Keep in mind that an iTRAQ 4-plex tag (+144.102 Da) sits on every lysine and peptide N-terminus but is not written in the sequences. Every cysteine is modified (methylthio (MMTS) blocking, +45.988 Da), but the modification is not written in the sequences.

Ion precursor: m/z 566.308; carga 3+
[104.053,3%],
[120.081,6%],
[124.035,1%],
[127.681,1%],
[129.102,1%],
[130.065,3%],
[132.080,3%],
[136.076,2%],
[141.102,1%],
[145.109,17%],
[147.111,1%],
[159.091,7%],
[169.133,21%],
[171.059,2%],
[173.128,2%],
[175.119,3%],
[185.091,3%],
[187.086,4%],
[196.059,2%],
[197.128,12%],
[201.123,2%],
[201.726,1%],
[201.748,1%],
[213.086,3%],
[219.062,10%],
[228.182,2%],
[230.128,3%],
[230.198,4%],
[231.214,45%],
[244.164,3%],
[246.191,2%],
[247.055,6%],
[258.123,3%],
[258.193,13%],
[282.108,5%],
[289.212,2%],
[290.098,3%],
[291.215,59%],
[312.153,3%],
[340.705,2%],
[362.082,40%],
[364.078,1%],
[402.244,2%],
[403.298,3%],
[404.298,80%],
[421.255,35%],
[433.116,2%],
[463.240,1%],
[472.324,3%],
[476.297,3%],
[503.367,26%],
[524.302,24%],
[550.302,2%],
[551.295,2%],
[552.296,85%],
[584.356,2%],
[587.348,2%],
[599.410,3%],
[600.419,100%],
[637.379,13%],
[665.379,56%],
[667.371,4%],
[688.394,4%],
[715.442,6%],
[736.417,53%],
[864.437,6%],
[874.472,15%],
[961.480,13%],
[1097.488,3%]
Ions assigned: {"600.419": "y4", "552.296": "b3", "404.298": "y2", "291.215": "y1", "665.379": "b4", "736.417": "b5", "362.082": "PCD internal", "421.255": "b2", "503.367": "y3", "524.302": "a3", "169.133": "PV-CO internal", "145.109": "intact tag", "258.193": "b1", "197.128": "PV internal", "219.062": "PC-CO internal", "864.437": "y6", "715.442": "y5", "247.055": "PC internal", "230.198": "a1", "1097.488": "b8", "185.091": "DP-CO internal", "312.153": "DPV internal", "104.053": "M immonium", "213.086": "DP internal", "136.076": "Y immonium", "433.116": "APCD internal"}
Sequence: LYMLAPCDPVIK, almost certain
PTMs: only the fixed ones; Chemical formula: C72[13C]6H129N15[15N]2O18S3; Theoretical neutral mass: 1695.9006 Da; From protein: Bifunctional inhibitor/plant lipid transfer protein/seed storage helical domain-containing protein (TRITD_2Bv1G246800, A0A9R1Q2N7); Location: 32-43; Taxon: Triticum turgidum; Order taken from the database: none

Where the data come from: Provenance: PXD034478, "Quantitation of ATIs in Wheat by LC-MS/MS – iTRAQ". The study covers Triticum aestivum and Triticum turgidum subsp. durum. Sample details: material: wholemeal flour (grain); extract: total extractable protein (50% 1-propanol, Tris-HCl, DTT), tryptic peptides; itraq mix: control cultivar (114, 116) and ATI-silenced line (115, 117). Digestion: trypsin. Acquisition was done on Q Exactive HF.